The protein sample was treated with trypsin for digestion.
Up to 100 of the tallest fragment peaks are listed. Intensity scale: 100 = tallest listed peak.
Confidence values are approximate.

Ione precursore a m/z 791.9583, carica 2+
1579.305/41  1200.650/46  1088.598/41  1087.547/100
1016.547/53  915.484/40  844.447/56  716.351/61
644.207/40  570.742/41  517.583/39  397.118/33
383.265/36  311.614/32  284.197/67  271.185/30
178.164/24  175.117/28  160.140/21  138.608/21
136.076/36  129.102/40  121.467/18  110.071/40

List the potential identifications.
LGIVLATAKPC(cam)LNGR - 99%

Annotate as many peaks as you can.
y1: 175.117
b3: 284.197
b4: 383.265
y6: 716.351
y7: 844.447
y8: 915.484
y11: 1200.650

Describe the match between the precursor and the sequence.
Theoretical m/z 791.9585; mass error -0.3 ppm.

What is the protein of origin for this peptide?
L-glutamate gamma-semialdehyde dehydrogenase (F7218_02085, A0A7K1NZN3, Helicobacter pylori), residues 1131 to 1145; number of other genes with the same peptide: 6.

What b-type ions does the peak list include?
b3 and b4.